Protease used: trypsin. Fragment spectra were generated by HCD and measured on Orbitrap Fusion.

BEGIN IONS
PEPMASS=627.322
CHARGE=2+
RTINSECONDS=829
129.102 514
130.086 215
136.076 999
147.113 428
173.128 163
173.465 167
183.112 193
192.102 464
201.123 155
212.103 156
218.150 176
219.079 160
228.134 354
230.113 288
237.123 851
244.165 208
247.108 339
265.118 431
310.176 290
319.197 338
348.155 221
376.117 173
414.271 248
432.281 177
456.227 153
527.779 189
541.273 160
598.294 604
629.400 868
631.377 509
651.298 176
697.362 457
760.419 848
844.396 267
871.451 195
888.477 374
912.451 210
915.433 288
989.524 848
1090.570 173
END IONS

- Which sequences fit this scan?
  #1 YTTQEAQITAK 0.99

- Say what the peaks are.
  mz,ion
147.11,y1
218.15,y2
319.20,y3
432.28,y4
631.38,y6
760.42,y7
888.48,y8
989.52,y9
1090.57,y10
265.12,b2
129.10,y1-H2O
130.09,y1-NH3
201.12,y2-NH3
414.27,y4-H2O
871.45,y8-NH3
247.11,b2-H2O
348.16,b3-H2O
237.12,a2
212.10,int. TQ-H2O
230.11,int. TQ
136.08,imm Y

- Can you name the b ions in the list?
  b2.

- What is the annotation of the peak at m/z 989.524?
  At m/z 989.524 the ion is y9, which denotes the last 9 residues (TQEAQITAK), charge 1+.